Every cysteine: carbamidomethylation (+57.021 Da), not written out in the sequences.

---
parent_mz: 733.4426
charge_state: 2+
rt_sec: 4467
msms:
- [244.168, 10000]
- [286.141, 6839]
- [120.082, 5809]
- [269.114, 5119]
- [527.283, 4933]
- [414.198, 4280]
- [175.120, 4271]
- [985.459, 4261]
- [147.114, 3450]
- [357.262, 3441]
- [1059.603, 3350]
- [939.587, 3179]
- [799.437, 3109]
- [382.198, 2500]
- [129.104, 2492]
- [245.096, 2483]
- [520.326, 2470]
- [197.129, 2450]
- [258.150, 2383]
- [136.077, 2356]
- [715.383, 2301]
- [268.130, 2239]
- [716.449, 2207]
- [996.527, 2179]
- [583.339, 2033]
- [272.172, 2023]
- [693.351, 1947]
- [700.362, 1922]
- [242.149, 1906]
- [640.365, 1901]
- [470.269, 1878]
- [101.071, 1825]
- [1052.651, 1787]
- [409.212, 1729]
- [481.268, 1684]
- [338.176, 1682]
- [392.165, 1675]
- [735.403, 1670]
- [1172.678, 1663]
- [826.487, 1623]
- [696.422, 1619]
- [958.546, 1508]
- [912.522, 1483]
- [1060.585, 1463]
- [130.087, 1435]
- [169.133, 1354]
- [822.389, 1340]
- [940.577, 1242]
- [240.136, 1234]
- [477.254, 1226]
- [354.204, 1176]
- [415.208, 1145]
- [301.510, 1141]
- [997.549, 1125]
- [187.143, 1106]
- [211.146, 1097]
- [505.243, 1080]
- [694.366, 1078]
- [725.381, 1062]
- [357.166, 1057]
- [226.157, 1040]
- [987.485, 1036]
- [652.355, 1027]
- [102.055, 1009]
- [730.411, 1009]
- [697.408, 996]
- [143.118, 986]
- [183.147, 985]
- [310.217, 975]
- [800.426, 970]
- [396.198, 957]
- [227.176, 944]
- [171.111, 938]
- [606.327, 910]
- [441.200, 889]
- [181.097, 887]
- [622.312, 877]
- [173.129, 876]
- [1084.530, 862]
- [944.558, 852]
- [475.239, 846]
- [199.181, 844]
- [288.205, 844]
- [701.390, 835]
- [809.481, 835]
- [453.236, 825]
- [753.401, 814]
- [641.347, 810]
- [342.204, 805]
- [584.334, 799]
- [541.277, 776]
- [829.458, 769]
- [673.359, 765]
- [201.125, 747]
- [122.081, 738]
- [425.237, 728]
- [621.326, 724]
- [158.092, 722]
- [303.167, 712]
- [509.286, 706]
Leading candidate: (+27.99)-GSLQILDQLLLPK
Estimated confidence: 90%
Modifications: formylation on the N-terminus
Molecular formula: C67H116N16O20
Precursor error: +10.5 ppm
Explained intensity: 29%
Observed mass: 1464.871 Da
Peak identities: 147.114 -> y(1); 244.168 -> y(2); 826.487 -> y(7); 939.587 -> y(8); 1052.651 -> y(9); 286.141 -> b(3); 414.198 -> b(4); 527.283 -> b(5); 640.365 -> b(6); 996.527 -> b(9); 130.087 -> y(1)-NH3; 226.157 -> y(2)-H2O; 809.481 -> y(7)-NH3; 268.130 -> b(3)-H2O; 258.150 -> a(3); 342.204 -> int. ILD; 101.071 -> immonium Q

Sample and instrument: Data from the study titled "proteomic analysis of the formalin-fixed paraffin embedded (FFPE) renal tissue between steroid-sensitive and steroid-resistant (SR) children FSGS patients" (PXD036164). This sample is of Homo sapiens origin. Conditions of this sample: material: kidney biopsy, formalin-fixed paraffin-embedded; clinical group: focal segmental glomerulosclerosis (children). The peptides come from proteins digested with trypsin. Fragmentation: HCD; instrument: Q Exactive HF.